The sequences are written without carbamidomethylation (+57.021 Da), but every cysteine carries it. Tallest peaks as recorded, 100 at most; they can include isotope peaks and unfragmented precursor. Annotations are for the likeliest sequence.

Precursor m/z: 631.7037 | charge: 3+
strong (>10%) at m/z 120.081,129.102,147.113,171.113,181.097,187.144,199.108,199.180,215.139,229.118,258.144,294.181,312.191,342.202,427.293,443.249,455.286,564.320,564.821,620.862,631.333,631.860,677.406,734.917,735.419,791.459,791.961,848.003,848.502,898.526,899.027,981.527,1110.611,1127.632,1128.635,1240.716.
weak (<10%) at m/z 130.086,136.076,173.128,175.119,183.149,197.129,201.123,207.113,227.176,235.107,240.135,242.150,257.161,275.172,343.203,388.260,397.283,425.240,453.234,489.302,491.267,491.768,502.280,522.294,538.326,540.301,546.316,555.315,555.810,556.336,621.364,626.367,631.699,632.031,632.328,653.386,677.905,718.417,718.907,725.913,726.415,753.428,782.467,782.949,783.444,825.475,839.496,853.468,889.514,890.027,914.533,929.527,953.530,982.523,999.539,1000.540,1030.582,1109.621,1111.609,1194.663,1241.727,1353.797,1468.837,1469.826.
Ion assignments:
147.11: y1 +K
275.17: y2 +Q
388.26: y3 +L
489.30: y4 +T
626.37: y5 +H
782.47: y6 +R
929.53: y7 +F
1030.58: y8 +T
1127.63: y9 +P
564.32: y9^2+
1240.72: y10 +L
620.86: y10^2+
1353.80: y11 +L
677.41: y11^2+
1468.84: y12 +D
734.92: y12^2+
791.46: y13^2+ +I
848.00: y14^2+ +L
898.53: y15^2+ +T
199.11: b2 +PT
312.19: b3 +L
540.30: b5 +ID
653.39: b6 +L
753.43: b13^2+
129.10: y1-H2O
130.09: y1-NH3
257.16: y2-H2O
258.14: y2-NH3
1109.62: y9-H2O
1110.61: y9-NH3
555.32: y9-H2O^2+
555.81: y9-NH3^2+
725.91: y12-H2O^2+
782.95: y13-NH3^2+
839.50: y14-NH3^2+
889.51: y15-H2O^2+
181.10: b2-H2O
294.18: b3-H2O
522.29: b5-H2O
171.11: a2
187.14: internal-TL-CO
197.13: internal-TL-H2O
199.18: internal-LI-CO
201.12: internal-ID-CO
215.14: internal-TL
227.18: internal-LI
229.12: internal-ID
242.15: internal-LQ
342.20: internal-LID
443.25: internal-TLID
455.29: internal-LIDL
502.28: internal-PTFR
120.08: Imm-F
343.20: internal-LID isotope
564.82: y9^2+ isotope
621.36: y10^2+ isotope
677.91: y11^2+ isotope
726.42: y12-H2O^2+ isotope
735.42: y12^2+ isotope
783.44: y13-NH3^2+ isotope
791.96: y13^2+ isotope
848.50: y14^2+ isotope
899.03: y15^2+ isotope
1111.61: y9-NH3 isotope
1128.64: y9 isotope
1241.73: y10 isotope
Matches: {"PTLIDLLPTFRHTLQK": "99%"}
PTMs: none | Formula: C88H145N23O23 | Mass error: +0.5 ppm | Bonds covered: 15 of 15 | Stretches of unproven order: none

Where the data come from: Experimental condition: run type: standard. How were the ions fragmented? By HCD. No biological sample was used; the peptides were synthesised.